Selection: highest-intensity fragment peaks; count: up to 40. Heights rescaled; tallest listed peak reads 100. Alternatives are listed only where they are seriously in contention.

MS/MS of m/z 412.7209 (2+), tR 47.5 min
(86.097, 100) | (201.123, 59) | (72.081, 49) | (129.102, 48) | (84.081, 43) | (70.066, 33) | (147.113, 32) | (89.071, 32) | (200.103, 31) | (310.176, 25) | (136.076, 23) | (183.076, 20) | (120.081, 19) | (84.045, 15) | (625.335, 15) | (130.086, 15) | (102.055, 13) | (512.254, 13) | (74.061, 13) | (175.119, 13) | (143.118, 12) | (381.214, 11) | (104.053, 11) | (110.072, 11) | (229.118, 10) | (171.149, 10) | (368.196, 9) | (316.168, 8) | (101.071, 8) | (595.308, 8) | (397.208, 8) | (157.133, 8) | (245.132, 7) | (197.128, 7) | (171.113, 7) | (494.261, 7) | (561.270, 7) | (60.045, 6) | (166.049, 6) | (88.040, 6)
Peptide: AQIMAYK
Confidence: 90%
Modified residues: none
Chemical formula: C37H61N9O10S
Calculated mass: 823.4262 Da
Mass error: +1.3 ppm
Matched intensity: 54%
Bonds covered: 5 of 6
Observed mass: 823.427 Da
Residues the ladder does not order: A1-Q2
Peak labels: 84.045 is Q-NH3 immonium, 84.081 is K-NH3 immonium, 86.097 is L/I immonium, 101.071 is Q immonium, 104.053 is M immonium, 129.102 is y1-H2O, 130.086 is y1-NH3, 136.076 is Y immonium, 147.113 is y1, 183.076 is b2-NH3, 200.103 is b2, 310.176 is y2, 316.168 is internal-IMA, 381.214 is y3, 512.254 is y4, 625.335 is y5

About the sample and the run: The study covers Homo sapiens and Mus musculus. For digestion, trypsin was used. Spectra from Q Exactive.